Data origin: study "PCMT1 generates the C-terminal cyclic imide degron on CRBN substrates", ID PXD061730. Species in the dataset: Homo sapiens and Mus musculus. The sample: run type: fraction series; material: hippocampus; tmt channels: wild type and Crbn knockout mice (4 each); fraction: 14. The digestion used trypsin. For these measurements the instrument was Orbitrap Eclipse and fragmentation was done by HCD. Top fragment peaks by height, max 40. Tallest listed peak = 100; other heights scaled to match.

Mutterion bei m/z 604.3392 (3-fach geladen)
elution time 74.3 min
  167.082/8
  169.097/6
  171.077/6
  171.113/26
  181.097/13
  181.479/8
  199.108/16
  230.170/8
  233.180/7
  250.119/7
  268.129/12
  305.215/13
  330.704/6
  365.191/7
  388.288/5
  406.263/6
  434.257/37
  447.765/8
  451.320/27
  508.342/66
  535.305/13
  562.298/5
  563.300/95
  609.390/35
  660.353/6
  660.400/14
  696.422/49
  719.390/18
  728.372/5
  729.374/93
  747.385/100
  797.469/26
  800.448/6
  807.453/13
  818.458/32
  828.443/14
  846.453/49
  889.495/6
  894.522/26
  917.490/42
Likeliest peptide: (+304.21)-EEPSVAPTSTGK(+304.21) (prob. 99%)
Molecular formula: C66[13C]14H133N15[15N]4O27 | Theoretical neutral mass: 1809.9969 Da | Error: -0.6 ppm | Matched intensity: 87% | Bonds covered: 11 of 11 | Species: Mus musculus
Annotated peaks: 169.097 int. AP, 171.113 int. VA, 181.097 int. PT-18, 199.108 int. PT, 305.215 intact tag, 406.263 a1, 434.257 b1, 447.765 y6^2+, 451.320 y1, 508.342 y2, 535.305 a2, 563.300 b2, 609.390 y3, 660.353 b3, 696.422 y4, 719.390 a4, 729.374 b4-18, 747.385 b4, 797.469 y5, 818.458 a5, 828.443 b5-18, 846.453 b5, 889.495 a6, 894.522 y6, 917.490 b6